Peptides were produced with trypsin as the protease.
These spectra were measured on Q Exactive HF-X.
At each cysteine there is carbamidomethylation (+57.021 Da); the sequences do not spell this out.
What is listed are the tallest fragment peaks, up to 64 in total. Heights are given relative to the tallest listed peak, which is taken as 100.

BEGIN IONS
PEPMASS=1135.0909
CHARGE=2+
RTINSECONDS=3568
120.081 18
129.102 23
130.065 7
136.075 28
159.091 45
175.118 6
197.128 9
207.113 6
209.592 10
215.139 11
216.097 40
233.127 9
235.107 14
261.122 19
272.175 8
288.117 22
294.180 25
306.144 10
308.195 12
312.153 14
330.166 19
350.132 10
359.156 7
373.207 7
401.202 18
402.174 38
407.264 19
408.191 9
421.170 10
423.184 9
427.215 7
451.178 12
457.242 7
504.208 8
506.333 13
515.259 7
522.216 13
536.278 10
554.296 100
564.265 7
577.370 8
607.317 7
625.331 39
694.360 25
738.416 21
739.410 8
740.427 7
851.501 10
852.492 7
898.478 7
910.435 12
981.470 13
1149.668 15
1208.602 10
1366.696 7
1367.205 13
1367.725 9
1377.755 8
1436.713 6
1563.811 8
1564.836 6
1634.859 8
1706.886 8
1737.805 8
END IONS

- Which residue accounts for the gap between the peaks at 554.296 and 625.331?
  With a residue mass of 71.037, alanine (A) matches the gap of 71.035.

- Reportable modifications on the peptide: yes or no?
  No modifications to list.

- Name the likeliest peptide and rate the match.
  ITDAYAADADIANLLLAPYFK (prob. 99%)

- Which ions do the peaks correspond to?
  294.180 -> y2 +FK, 457.242 -> y3 +Y, 554.296 -> y4 +P, 625.331 -> y5 +A, 738.416 -> y6 +L, 851.501 -> y7 +L, 1149.668 -> y10 +ANL, 1634.859 -> y15, 215.139 -> b2 +IT, 330.166 -> b3 +D, 401.202 -> b4 +A, 564.265 -> b5 +Y, 129.102 -> y1-H2O, 197.128 -> b2-H2O, 312.153 -> b3-H2O, 373.207 -> a4, 288.117 -> TDA internal, 306.144 -> AYA internal, 350.132 -> DAY internal, 408.191 -> PYF internal, 421.170 -> DAYA internal, 451.178 -> TDAY internal, 120.081 -> imm. F, 136.075 -> imm. Y

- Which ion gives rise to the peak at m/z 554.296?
  m/z 554.296 is assigned as y4, that is, the last 4 residues (PYFK), charge 1+.

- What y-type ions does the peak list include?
  y2, y3, y4, y5, y6, y7, y10 and y15.

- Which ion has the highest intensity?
  m/z 554.296 is labelled y4, which refers to the last 4 residues (PYFK), charge 1+.